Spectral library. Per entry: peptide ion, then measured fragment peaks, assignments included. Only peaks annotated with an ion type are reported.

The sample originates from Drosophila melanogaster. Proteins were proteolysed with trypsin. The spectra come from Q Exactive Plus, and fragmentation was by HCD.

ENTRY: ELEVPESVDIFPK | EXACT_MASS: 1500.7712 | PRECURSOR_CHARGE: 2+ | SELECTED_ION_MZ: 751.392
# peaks
1031.541 100.0 [y9]
372.176 50.2 [b3]
120.081 41.5 [Imm-F]
215.139 33.2 [a2]
225.123 28.3 [b2-H2O]
516.274 26.6 [y9++]
354.166 25.1 [b3-H2O]
243.134 23.1 [b2]
197.129 21.2 [internal VP]
244.166 13.1 [y2]
229.119 11.6 [internal EV]
391.234 10.9 [y3]
201.124 10.7 [internal EV-CO]
129.102 9.0 [y1-H2O]
1130.609 8.6 [y10]
528.229 7.8 [internal PESVD]
504.317 7.4 [y4]
326.171 7.0 [internal EVP]
1259.646 6.3 [y11]
641.315 6.2 [internal PESVDI]
471.245 6.1 [b4]
147.113 5.7 [y1]
227.103 5.4 [internal PE]
443.250 4.6 [a4]
169.134 4.4 [internal VP-CO]
Conf.: 99%